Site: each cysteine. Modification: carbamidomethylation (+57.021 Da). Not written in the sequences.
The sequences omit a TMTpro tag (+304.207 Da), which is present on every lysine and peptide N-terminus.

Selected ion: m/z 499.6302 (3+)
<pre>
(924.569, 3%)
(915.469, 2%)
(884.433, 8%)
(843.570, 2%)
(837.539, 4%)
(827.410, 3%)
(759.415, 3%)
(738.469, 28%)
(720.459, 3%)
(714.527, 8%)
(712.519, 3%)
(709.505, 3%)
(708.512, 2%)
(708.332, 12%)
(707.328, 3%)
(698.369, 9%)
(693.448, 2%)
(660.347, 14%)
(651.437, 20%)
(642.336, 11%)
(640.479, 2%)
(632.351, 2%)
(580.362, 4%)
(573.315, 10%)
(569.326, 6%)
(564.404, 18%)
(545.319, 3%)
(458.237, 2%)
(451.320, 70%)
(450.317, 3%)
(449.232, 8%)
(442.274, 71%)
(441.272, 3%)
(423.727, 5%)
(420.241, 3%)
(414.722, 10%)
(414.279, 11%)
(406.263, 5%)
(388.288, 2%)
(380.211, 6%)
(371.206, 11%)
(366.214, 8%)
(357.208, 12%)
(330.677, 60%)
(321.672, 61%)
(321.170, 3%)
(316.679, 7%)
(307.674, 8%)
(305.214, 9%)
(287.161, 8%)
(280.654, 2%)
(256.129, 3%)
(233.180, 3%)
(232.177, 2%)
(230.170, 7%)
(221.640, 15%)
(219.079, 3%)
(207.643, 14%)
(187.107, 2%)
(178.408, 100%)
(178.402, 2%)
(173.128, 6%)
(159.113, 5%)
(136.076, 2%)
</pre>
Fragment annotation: 442.274: b1, 451.320: y1, 321.672: b3-H2O++, 330.677: b3++, 738.469: y4, 651.437: y3, 564.404: y2, 221.640: b1++, 660.347: b3, 642.336: b3-H2O, 414.279: a1, 371.206: b4-H2O++, 573.315: b2, 414.722: b5-H2O++, 305.214: intact tag, 287.161: b2++, 380.211: b4++, 159.113: int. SV-CO, 423.727: b5++, 837.539: y5, 759.415: b4, 924.569: y6, 720.459: y4-H2O, 545.319: a2, 219.079: int. MS, 915.469: b6-H2O, 187.107: int. SV, 632.351: a3, 458.237: b6-H2O++
Match: HMSVSSIK
Confidence in the match: 0.99
Competing matches: -
Modified residues: only the fixed ones
Molecular formula: C53[13C]14H115N13[15N]4O18S
Mass error: +0.7 ppm
Share of listed intensity explained: 64%
Bond coverage: 7 of 7
Observed mass: 1495.869 Da

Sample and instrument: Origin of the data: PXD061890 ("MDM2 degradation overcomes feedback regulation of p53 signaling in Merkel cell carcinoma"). Taxonomy: Homo sapiens. The digestion used trypsin. Instrument: Orbitrap Fusion Lumos, HCD.